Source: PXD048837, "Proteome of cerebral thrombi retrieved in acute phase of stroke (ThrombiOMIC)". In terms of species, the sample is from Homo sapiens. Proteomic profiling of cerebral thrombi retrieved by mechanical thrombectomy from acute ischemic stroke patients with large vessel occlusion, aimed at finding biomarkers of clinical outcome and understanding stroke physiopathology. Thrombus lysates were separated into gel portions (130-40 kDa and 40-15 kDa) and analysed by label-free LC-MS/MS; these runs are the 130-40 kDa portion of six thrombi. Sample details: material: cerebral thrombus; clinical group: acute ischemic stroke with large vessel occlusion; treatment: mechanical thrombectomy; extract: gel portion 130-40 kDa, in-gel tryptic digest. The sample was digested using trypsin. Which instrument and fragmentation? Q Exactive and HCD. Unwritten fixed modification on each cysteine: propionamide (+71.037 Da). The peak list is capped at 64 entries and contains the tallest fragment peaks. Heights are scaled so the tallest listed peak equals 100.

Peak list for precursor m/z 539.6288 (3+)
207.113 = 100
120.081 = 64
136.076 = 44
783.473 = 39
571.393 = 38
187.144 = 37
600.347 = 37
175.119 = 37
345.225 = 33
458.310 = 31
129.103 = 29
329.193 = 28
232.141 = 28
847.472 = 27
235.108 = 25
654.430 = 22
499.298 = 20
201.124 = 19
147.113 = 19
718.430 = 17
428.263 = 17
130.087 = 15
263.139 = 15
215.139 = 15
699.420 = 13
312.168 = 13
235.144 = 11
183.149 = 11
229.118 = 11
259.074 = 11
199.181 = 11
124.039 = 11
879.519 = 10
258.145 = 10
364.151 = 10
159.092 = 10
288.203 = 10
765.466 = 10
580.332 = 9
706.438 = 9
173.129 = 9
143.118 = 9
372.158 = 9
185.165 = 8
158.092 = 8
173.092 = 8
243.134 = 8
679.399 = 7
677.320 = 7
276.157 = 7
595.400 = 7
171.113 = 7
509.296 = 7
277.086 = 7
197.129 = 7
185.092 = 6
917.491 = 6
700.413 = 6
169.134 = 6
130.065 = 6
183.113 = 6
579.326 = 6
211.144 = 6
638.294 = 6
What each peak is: {"175.119": "y1 +R", "232.141": "y2 +G", "329.193": "y3 +P", "428.263": "y4 +V", "499.298": "y5 +A", "600.347": "y6 +T", "699.420": "y7 +V", "917.491": "y9 +SM", "215.139": "b2 +TL", "158.092": "y1-NH3", "312.168": "y3-NH3", "197.129": "b2-H2O", "187.144": "a2", "258.145": "internal-LSG"}
First choice: TLSGLEVSMVTAVPGR
Chance of being right: 0.99
PTMs: none
Formula: C69H121N19O23S
Intensity explained: 25%
Measured neutral mass: 1615.865 Da
Order taken from the database: T1-L2, S3-V7, S8-M9